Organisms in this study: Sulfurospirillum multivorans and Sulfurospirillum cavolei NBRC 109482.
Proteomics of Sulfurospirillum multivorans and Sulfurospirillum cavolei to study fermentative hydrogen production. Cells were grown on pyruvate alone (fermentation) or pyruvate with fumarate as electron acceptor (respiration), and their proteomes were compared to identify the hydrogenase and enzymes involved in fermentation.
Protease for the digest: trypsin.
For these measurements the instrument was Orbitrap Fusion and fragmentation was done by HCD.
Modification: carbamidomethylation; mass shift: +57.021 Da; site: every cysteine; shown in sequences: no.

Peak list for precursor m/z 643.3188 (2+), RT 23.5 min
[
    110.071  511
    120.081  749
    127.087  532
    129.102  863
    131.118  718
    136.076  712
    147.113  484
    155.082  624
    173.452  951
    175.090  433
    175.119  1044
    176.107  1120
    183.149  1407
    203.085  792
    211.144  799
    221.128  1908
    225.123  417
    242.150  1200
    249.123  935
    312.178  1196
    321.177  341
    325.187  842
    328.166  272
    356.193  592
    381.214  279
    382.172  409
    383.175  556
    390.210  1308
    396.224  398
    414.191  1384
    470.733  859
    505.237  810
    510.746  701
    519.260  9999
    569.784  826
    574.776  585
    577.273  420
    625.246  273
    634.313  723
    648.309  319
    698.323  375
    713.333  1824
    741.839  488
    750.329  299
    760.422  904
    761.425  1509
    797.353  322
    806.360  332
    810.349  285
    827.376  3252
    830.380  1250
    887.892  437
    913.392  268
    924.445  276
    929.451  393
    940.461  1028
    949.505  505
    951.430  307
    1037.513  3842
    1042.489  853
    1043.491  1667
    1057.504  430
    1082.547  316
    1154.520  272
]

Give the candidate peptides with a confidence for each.
FTPLNAHDSQR, probability 0.99

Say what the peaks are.
| m/z | ion |
|---|---|
| 175.12 | y1 |
| 390.21 | y3 |
| 505.24 | y4 |
| 713.33 | y6 |
| 827.38 | y7 |
| 414.19 | y7++ |
| 940.46 | y8 |
| 470.73 | y8++ |
| 1037.51 | y9 |
| 519.26 | y9++ |
| 569.78 | y10++ |
| 249.12 | b2 |
| 810.35 | y7-NH3 |
| 510.75 | y9-NH3++ |
| 328.17 | b3-H2O |
| 221.13 | a2 |
| 634.31 | p-H2O++ |
| 183.15 | PL-CO internal |
| 211.14 | PL internal |
| 325.19 | PLN internal |
| 396.22 | PLNA internal |
| 648.31 | PLNAHD internal |
| 110.07 | immonium H |
| 120.08 | immonium F |

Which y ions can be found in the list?
y1, y3, y4, y6, y7, y8, y9 and y10.

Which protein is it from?
Aldo-keto reductase family protein (SMUL_0497, A0AA86E1I1, Sulfurospirillum multivorans), residues 78 to 88.

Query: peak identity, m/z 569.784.
The annotation at m/z 569.784 is y10++, which stands for the last 10 residues (TPLNAHDSQR), charge 2+.